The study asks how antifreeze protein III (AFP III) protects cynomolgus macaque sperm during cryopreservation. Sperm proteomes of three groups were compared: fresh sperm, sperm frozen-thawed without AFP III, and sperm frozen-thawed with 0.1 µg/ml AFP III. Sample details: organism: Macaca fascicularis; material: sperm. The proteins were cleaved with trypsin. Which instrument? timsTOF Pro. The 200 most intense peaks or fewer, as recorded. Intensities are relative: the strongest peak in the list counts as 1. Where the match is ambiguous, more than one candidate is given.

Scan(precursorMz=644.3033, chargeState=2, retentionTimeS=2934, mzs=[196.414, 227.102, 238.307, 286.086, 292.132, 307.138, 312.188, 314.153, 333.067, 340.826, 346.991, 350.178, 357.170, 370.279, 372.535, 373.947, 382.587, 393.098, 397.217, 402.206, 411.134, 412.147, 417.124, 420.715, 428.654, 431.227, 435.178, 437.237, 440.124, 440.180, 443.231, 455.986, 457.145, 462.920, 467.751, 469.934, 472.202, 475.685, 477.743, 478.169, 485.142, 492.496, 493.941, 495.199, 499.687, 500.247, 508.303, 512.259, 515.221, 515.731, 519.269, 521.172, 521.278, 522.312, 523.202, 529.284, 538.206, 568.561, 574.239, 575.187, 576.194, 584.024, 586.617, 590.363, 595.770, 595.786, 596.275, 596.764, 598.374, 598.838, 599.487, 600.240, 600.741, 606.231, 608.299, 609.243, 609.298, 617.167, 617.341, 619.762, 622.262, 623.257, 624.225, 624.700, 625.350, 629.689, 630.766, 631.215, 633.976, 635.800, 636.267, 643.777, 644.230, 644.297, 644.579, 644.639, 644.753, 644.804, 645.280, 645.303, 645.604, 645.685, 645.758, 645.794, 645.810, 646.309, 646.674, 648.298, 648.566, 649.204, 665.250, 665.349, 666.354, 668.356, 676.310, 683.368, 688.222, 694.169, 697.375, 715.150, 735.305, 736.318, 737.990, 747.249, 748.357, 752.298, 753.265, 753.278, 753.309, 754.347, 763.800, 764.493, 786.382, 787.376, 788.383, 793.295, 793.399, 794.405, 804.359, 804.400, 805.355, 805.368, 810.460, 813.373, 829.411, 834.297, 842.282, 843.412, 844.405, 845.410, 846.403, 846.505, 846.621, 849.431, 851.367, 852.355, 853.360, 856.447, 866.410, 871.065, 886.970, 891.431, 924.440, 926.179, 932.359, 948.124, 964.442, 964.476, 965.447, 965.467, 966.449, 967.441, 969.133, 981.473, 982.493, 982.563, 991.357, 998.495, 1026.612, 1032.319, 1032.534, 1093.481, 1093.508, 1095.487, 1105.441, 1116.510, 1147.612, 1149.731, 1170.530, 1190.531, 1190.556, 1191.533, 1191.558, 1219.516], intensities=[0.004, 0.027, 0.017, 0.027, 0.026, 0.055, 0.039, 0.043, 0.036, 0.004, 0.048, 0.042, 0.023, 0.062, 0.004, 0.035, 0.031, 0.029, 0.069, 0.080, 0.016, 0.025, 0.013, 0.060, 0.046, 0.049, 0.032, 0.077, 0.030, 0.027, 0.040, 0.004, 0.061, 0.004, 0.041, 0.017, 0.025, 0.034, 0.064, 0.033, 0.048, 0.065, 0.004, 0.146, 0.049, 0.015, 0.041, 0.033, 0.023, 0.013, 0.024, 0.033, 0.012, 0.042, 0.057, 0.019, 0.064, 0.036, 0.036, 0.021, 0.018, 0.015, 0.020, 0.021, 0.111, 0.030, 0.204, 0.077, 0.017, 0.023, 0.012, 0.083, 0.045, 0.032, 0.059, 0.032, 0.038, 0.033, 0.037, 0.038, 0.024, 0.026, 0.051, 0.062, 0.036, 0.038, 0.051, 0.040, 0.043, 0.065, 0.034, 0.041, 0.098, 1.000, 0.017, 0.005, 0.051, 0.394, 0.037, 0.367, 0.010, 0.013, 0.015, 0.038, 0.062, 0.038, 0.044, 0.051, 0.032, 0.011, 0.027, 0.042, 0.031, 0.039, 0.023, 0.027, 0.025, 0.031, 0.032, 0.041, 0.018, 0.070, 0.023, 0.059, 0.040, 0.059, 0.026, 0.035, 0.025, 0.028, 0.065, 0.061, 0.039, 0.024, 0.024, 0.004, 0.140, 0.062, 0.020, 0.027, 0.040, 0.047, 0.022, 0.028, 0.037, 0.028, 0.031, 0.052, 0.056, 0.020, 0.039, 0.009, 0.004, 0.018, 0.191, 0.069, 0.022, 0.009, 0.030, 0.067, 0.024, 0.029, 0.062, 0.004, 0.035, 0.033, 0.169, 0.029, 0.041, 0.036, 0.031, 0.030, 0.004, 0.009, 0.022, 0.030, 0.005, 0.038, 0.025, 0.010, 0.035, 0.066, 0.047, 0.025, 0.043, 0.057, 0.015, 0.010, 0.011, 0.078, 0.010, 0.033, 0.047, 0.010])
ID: PPEIVEQMGC(cam)K
Match confidence: 99%
Modified residues: carbamidomethylation on C10
Formula: C54H90N14O18S2
Error: -6.1 ppm
Intensity explained: 28%
Cleavages seen: 9 of 10
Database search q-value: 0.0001
Measured neutral mass: 1286.592 Da
Specificity: one end was not made by the enzyme
Order not fixed by the main ion series: C10-K11
Fragment annotation: y2 (307.138), y4 (495.199), y5 (623.257), y6 (752.298), y7 (851.367), y8 (964.476), y9 (1093.508), y10 (1190.531), y10 2+ (595.786), b4 (437.237), b6 (665.349), b7 (793.399), b8 (924.440), b9 (981.473), y4-NH3 (478.169), y5-NH3 (606.231), b9-NH3 (964.442), p-NH3 2+ (635.800), p 2+ (644.297), internal VEQ (357.170), b6 iso1 (666.354), b7 iso1 (794.405), b9-NH3 iso1 (965.447), b9-NH3 iso2 (966.449), y10 iso1 (1191.533)